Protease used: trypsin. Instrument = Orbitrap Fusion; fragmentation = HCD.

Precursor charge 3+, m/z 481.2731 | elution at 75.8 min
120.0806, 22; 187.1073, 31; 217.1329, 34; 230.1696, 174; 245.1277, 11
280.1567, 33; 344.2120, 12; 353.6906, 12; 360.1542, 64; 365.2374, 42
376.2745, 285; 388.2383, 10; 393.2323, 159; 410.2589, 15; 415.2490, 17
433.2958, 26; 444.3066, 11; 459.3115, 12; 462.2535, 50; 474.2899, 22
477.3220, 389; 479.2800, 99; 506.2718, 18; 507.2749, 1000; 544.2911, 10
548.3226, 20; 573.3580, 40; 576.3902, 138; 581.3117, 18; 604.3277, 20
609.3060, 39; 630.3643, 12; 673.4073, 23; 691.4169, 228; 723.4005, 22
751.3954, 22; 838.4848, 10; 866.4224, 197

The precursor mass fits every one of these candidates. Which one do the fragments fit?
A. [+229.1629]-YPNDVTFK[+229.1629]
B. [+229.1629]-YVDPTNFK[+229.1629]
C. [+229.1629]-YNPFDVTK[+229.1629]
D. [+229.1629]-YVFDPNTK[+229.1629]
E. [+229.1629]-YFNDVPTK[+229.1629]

Option C. Looking at matched b and y ions, we get 4 for A, 2 for B, 10 for C, 3 for D and 3 for E.

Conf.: confident
Fragment assignments: F immonium at 120.0806, int PF-CO at 217.1329, cleaved tag at 230.1696, int PF at 245.1277, int PFD at 360.1542, a1 at 365.2374, y1 at 376.2745, b1 at 393.2323, y2-H2O at 459.3115, y2 at 477.3220, a2 at 479.2800, b2 at 507.2749, y3 at 576.3902, b3 at 604.3277, y4-H2O at 673.4073, y4 at 691.4169, a4 at 723.4005, b4 at 751.3954, y5 at 838.4848, b5 at 866.4224